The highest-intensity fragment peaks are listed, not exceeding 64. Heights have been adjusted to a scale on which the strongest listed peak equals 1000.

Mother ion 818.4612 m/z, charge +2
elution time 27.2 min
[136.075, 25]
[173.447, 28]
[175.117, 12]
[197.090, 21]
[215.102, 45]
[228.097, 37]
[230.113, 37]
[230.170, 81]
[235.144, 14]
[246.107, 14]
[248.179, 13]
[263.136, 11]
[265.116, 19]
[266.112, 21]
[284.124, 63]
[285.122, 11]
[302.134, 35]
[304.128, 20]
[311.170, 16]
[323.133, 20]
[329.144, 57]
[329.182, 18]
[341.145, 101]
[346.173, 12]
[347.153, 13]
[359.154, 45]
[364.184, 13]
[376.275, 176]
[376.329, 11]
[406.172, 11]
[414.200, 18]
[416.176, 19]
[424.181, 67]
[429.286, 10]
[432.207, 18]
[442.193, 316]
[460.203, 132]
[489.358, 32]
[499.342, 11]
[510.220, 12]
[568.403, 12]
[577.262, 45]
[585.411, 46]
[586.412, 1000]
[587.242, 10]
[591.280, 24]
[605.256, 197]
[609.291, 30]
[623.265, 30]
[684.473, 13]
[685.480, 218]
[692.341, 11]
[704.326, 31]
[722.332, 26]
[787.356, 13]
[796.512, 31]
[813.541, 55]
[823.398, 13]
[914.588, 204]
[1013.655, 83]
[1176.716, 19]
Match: [Acetyl]-ATSGTYVTQVPLK[TMT6plex] (confidence 99%)
Mods: acetylation on the N-terminus and a TMT 6/10/11-plex tag on K13
Formula: C71[13C]4H123N16[15N]O23
Precursor mass error: -0.2 ppm
Explained intensity: 85%
Bonds covered: 11 of 12
Measured neutral mass: 1634.908 Da
Residues the ladder does not order: A1-T2
Explained peaks:
imm Y 136.08
b(2)-18 197.09
b(2) 215.10
int(TSG-18) 228.10
int(TQ) 230.11
whole tag 230.17
int(YV-28) 235.14
int(TSG) 246.11
int(YV) 263.14
int(TY) 265.12
b(3)-18 284.12
b(3) 302.13
int(VTQ-18) 311.17
int(VTQ) 329.18
b(4)-18 341.15
int(TYV-18) 346.17
int(TSGT) 347.15
b(4) 359.15
int(TYV) 364.18
y(1) 376.28
a(5) 432.21
b(5)-18 442.19
b(5) 460.20
y(2) 489.36
y(3)-18 568.40
y(3) 586.41
b(6)-18 605.26
b(6) 623.27
y(4) 685.48
b(7)-18 704.33
b(7) 722.33
y(5)-17 796.51
y(5) 813.54
y(6) 914.59
y(7) 1013.66
y(8) 1176.72

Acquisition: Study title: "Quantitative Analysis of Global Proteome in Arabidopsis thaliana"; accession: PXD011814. Source organism: Arabidopsis thaliana. Experimental condition: material: seedling. The protease here was trypsin. Acquisition: HCD on Q Exactive.